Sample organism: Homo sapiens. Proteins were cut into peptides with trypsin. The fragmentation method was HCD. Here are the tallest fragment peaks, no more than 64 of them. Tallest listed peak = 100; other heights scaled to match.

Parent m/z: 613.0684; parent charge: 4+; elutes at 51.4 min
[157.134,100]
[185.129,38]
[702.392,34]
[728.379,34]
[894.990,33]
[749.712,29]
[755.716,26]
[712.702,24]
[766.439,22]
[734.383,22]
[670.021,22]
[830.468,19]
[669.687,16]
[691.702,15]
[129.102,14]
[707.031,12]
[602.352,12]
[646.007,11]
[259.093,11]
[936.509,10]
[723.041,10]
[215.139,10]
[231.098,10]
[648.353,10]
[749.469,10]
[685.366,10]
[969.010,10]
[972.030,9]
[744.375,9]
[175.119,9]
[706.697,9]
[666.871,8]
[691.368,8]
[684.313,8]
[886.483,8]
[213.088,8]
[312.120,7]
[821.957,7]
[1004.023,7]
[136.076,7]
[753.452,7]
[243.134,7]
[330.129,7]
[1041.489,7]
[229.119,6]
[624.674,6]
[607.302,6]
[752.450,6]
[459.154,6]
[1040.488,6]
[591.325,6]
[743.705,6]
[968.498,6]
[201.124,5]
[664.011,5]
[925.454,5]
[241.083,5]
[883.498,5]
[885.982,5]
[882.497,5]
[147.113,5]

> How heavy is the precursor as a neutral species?
Neutral mass: 2448.244 Da; formula: (m/z − 1.00728) × 4.

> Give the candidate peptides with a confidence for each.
{"ALEEAM(+15.99)EQKAELERLNKQFR": 0.99}

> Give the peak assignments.
157.134: a2; 175.119: y1; 185.129: b2; 215.139: internal-LE-CO; 231.098: internal-EE-CO; 241.083: internal-EE-H2O; 243.134: internal-LE; 259.093: internal-EE; 312.120: internal-EEA-H2O; 330.129: internal-EEA; 602.352: y9^2+; 646.007: y15^3+; 666.871: y10^2+; 669.687: y16^3+; 670.021: y16^3+ iso1; 702.392: y11^2+; 712.702: y17^3+; 755.716: y18^3+; 766.439: y12^2+; 821.957: y13-NH3^2+; 830.468: y13^2+; 885.982: y14-H2O^2+; 886.483: y14-NH3^2+; 894.990: y14^2+; 936.509: y15-CH4SO^2+; 968.498: y15^2+; 972.030: y16-CH4SO^2+; 1004.023: y16^2+

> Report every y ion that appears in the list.
y1, y9, y10, y11, y12, y13, y14, y15, y16, y17 and y18.